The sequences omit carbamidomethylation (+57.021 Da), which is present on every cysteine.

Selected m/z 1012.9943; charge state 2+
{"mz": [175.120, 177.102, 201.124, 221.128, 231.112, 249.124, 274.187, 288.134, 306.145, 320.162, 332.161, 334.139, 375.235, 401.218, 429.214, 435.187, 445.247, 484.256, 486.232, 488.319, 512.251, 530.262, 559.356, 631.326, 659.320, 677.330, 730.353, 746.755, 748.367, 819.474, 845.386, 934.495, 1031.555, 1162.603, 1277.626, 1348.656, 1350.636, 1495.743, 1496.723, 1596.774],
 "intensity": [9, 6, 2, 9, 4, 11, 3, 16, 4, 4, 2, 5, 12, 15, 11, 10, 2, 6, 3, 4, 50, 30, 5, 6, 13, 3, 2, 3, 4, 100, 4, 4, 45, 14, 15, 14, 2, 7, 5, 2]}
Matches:
- (pyro)-QLGFTFADMPDPYALTVR (99%)
Modified residues: cyclisation to pyroglutamate on the N-terminus; Precursor mass error: +1.3 ppm; Intensity explained: 93%; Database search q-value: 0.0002
Identified fragments:
819.474	y7+
512.251	b5-H2O+
1031.555	y9+
530.262	b5+
288.134	internal-GFT-H2O
401.218	a4+
1277.626	y11+
1348.656	y12+
1162.603	y10+
659.320	b6-H2O+
375.235	y3+
429.214	b4+
249.124	internal-FT
435.187	internal-TFAD
175.120	y1+
221.128	internal-FT-CO
1495.743	y13+
559.356	y5+
334.139	internal-FAD
306.145	internal-GFT
488.319	y4+
934.495	y8+
748.367	b7+
231.112	internal-FT-H2O
845.386	b8-H2O+
320.162	internal-TFA
677.330	b6+
274.187	y2+
332.161	internal-PYA
201.124	internal-TV
445.247	internal-PYAL
730.353	b7-H2O+
1596.774	y14+

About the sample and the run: Source organism: Toxoplasma gondii RH. Conditions of this sample: strain: RH TIR1; material: tachyzoites grown in human foreskin fibroblasts; genotype: VMP1 auxin-inducible degron, HA-tagged; treatment: no auxin (IAA); time: 48 h post-infection; extract: anti-HA immunoprecipitate. Protease used: trypsin. Spectra were acquired by HCD fragmentation; the instrument was Q Exactive HF.